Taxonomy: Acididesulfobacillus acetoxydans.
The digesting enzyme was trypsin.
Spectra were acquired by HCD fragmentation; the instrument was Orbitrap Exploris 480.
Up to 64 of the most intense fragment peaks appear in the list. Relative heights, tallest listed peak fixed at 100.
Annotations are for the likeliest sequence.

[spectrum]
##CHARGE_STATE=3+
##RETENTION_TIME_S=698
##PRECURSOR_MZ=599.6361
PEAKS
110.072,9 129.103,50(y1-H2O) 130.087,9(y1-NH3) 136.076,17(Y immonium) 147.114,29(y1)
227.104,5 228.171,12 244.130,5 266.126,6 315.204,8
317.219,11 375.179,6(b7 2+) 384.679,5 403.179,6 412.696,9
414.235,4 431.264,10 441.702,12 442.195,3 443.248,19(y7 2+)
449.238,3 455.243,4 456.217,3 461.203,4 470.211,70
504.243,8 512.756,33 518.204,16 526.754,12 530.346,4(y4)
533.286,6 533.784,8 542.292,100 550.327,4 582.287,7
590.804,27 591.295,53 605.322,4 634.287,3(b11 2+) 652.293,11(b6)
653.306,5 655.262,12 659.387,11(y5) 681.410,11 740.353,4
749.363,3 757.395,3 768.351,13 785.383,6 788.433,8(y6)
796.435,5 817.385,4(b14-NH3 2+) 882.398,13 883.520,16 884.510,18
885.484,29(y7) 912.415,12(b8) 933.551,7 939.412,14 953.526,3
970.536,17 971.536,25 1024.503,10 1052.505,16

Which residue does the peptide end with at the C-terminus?
Lysine (K)

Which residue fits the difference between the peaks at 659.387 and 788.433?
Delta = 129.046; match: glutamate (E) (residue mass 129.043).

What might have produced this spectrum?
TGDKYSPYPEEINRK
How sure: 99%
Also possible: n/a
Probably co-isolated: DMRDHLNGIK/2 at m/z 599.81, with 317.219 -> y3, 403.179 -> b3, 431.264 -> y4, 518.204 -> b4, 655.262 -> b5, 681.410 -> y6, 768.351 -> b6, 796.435 -> y7, 882.398 -> b7, 939.412 -> b8, 1052.505 -> b9